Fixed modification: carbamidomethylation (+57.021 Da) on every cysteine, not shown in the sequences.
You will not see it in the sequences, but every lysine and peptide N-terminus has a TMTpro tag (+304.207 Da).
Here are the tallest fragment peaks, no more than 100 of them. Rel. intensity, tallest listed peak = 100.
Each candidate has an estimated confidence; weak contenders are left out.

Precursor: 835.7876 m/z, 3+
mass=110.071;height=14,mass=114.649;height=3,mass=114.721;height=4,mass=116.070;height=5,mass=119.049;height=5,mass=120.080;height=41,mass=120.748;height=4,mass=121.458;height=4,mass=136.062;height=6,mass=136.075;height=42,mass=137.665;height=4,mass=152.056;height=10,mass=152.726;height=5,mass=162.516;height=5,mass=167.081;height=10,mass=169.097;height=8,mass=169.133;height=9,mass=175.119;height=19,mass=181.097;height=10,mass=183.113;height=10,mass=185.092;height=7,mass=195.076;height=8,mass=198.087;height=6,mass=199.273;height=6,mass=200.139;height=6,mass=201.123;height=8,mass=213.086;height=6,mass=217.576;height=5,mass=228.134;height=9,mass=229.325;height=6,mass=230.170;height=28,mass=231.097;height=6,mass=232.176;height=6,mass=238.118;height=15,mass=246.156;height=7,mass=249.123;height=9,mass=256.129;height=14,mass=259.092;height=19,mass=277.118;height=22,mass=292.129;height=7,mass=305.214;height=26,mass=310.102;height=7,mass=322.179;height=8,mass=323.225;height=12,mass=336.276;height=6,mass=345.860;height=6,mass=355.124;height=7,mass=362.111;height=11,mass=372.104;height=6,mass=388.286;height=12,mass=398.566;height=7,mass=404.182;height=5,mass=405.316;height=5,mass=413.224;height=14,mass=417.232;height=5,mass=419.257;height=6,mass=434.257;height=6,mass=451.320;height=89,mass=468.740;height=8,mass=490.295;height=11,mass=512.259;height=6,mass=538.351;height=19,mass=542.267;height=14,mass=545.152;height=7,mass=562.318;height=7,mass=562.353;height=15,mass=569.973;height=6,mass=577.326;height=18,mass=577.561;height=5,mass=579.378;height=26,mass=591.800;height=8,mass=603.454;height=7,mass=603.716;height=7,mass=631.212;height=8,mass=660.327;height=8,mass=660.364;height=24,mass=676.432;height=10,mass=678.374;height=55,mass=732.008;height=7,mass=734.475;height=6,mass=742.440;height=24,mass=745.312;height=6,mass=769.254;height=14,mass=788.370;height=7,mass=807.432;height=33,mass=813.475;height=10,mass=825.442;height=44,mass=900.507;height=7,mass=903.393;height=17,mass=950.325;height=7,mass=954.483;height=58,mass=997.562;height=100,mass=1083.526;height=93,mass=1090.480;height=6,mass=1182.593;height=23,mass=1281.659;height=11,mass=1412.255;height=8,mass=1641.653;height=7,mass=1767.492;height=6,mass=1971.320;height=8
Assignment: NASTFEEVVQVPSAYQK
How sure: almost certain
Mods: only the fixed ones | Chemical formula: C100[13C]14H179N23[15N]4O35 | Calculated mass: 2504.3408 Da | Precursor error: +0.1 ppm | Share of listed intensity explained: 62% | Organism: Mus musculus | Neutral mass: 2504.341 Da
Peak labels: 451.320 y1 | 579.378 y2 | 742.440 y3 | 813.475 y4 | 900.507 y5 | 997.562 y6 | 419.257 b1 | 490.295 b2 | 577.326 b3 | 678.374 b4 | 825.442 b5 | 954.483 b6 | 1083.526 b7 | 1182.593 b8 | 1281.659 b9 | 562.353 y2-NH3 | 660.364 b4-H2O | 807.432 b5-H2O | 167.081 internal PS-H2O | 185.092 internal PS | 200.139 internal VQ-CO | 228.134 internal VQ | 231.097 internal EE-CO | 238.118 internal PSA-H2O | 249.123 internal TF | 256.129 internal PSA | 259.092 internal EE | 277.118 internal FE | 292.129 internal YQ | 120.080 Imm-F | 136.075 Imm-Y | 305.214 tag ion

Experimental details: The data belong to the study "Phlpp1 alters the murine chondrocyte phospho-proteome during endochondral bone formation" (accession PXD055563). Organism: Mus musculus. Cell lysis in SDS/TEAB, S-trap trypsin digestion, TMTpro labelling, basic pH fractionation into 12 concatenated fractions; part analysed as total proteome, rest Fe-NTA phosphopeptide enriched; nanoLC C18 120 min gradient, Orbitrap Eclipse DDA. The peptides come from proteins digested with trypsin.